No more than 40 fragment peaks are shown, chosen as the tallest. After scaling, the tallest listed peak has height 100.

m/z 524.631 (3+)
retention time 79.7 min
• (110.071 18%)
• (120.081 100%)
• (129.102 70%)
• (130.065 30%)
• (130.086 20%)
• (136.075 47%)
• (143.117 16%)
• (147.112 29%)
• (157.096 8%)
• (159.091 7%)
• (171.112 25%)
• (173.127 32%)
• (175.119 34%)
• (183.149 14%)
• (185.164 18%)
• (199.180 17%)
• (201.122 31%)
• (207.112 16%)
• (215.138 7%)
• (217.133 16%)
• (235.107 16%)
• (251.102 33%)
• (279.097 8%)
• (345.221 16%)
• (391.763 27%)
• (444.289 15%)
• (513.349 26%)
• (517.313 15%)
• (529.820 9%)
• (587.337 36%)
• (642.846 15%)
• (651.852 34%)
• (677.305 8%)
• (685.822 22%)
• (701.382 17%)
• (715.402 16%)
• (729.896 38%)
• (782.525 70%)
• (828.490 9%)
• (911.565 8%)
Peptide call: LGVEDFEPLKVIGR
Assignment confidence: 0.99
PTMs: none
Monoisotopic mass: 1570.8719 Da
Explained intensity: 54%
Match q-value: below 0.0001
Protein: non-specific serine/threonine protein kinase (A0A7M7PVP6)
Precursor neutral mass: 1570.871 Da
Stretches of unproven order: P8-K10, I12-G13
Fragment ions:
imm F	120.081
int(GV-CO)	129.102
a2	143.117
int(GV)	157.096
b2	171.112
y1	175.119
y3	345.221
y7 2+	391.763
y4	444.289
y9 2+	529.820
y10 2+	587.337
y11-H2O 2+	642.846
y11 2+	651.852
y12 2+	701.382
y13 2+	729.896
y7	782.525
y8	911.565

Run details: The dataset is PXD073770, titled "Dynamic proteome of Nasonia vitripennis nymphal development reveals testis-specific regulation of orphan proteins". The sample was sourced from Nasonia vitripennis. The proteins underwent trypsin digestion. Spectra from Q Exactive HF.